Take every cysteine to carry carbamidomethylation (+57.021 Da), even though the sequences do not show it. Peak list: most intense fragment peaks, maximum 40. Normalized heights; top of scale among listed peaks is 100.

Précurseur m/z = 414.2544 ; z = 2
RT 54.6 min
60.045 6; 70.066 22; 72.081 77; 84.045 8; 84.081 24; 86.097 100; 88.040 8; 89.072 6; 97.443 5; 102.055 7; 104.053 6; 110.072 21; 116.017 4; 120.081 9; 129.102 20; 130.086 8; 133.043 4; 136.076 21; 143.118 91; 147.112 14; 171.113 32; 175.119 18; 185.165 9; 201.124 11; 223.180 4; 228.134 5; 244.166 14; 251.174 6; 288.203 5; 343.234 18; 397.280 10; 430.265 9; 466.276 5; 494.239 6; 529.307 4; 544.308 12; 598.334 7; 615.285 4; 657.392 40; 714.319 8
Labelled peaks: 60.045 Imm-S | 70.066 Imm-P | 72.081 Imm-V | 84.081 Imm-K-NH3 | 86.097 Imm-L/I | 129.102 y_1-H2O | 130.086 y_1-NH3 | 143.118 a_2 | 147.112 y_1 | 171.113 b_2 | 228.134 internal-LN | 343.234 y_3 | 430.265 y_4 | 544.308 y_5 | 657.392 y_6
Peptide call: AVLNSPVK - firm
Modifications: none | Matched intensity: 69% | Bond coverage: 5 of 7 | Taxon: Mus musculus | Observed mass: 826.494 Da

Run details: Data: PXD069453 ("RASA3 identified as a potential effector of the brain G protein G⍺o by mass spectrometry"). Sample: Mus musculus. Conditions of this sample: material: whole brain lysate immunoprecipitate; treatment: anti-Gαo IP, GDP; dose: 100 µM nucleotide; extract: gel plug in-gel tryptic digest. Proteins were subjected to digestion with trypsin. Mass spectrometer: Q Exactive Plus. Fragmentation method: HCD.